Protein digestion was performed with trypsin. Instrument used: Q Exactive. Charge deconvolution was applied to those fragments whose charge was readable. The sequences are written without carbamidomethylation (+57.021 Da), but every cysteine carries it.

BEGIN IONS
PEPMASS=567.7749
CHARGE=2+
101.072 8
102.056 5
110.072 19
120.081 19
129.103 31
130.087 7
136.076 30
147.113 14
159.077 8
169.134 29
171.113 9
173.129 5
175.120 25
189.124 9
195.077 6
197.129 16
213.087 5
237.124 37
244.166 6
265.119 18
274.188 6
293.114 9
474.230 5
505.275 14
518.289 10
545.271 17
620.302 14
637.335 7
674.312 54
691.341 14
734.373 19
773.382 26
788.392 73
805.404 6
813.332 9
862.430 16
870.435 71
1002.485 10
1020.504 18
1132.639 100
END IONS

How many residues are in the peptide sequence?
Residue count: 10.

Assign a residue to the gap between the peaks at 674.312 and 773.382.
Taking the difference yields 99.070, in agreement with valine (V), residue mass 99.068.

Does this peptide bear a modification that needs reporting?
Affirmative: deamidation on N10.

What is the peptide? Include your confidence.
TYPVEASPRN(+0.98)
Match probability: 90%

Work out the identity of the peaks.
102.056 = Imm-E | 136.076 = Imm-Y | 237.124 = a2 | 265.119 = b2 | 474.230 = y4 | 545.271 = y5 | 674.312 = y6 | 773.382 = y7 | 870.435 = y8

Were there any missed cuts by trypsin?
n = 1; after R9.

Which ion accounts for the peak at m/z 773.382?
Ion: y7. m/z: 773.382. Corresponds to the last 7 residues (VEASPRN), charge 1+.

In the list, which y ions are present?
y4, y5, y6, y7 and y8.